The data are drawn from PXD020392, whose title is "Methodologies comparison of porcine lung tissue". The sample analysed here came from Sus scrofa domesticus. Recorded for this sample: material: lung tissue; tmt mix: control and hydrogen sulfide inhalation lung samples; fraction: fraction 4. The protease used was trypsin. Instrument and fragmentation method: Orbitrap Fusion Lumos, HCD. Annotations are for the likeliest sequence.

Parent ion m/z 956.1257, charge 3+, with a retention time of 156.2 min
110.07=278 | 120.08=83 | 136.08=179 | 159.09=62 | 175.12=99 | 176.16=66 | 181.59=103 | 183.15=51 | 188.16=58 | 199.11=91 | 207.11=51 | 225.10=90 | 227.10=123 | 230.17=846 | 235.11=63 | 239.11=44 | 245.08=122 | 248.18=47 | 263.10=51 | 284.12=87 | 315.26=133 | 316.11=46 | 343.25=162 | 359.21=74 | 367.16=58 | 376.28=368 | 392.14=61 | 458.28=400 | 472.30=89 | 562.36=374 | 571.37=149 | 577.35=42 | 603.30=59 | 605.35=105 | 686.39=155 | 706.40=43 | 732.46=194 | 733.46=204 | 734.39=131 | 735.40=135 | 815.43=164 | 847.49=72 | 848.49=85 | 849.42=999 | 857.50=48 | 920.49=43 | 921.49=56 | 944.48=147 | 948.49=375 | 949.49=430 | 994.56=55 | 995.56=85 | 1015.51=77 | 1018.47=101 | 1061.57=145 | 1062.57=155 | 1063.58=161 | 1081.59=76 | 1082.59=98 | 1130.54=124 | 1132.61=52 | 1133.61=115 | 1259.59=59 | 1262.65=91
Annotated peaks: 175.12: y1; 603.30: y4; 1018.47: y8; 359.21: b1; 472.30: b2; 571.37: b3; 686.39: b4; 815.43: b5; 944.48: b6; 1015.51: b7; 1130.54: b8; 1259.59: b9; 136.08: imm Y; 159.09: imm W; 230.17: tag ion
Possible peptides:
1) (tmt)-ELVDEEADEAYELLSQAENWQR | 99%
PTMs: a TMT 6/10/11-plex tag on the N-terminus
Calculated monoisotopic mass: 2865.3508 Da
Mass error: +1.6 ppm
Bond coverage: 12 of 21
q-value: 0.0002
Another precursor seems to contribute: (tmt)-IDFEDVIAEPEGTHSFDGIWK(tmt) [z=3] - 376.28: y1; 458.28: b2; 562.36: y2; 605.35: b3; 732.46: y4; 734.39: b4; 847.49: y5; 849.42: b5; 948.49: b6; 994.56: y6; 1061.57: b7; 1081.59: y7; 1132.61: b8